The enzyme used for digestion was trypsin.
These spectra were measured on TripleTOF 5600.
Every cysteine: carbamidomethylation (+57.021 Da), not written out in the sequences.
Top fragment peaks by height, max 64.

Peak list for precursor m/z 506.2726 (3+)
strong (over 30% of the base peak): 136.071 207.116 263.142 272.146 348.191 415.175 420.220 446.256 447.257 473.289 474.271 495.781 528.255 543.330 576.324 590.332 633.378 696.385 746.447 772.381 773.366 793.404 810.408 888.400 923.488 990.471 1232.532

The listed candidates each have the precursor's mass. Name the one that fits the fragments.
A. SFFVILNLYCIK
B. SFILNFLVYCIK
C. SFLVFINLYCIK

Answer C: SFLVFINLYCIK. Matched b and y ions: 4 for A, 2 for B and 6 for C.

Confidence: 99%
Annotation:
mz,ion
207.12,a2
348.19,b3
420.22,y3
447.26,b4
474.27,VFIN internal
576.32,b5-H2O
696.39,y5
793.40,y6-NH3
810.41,y6
923.49,y7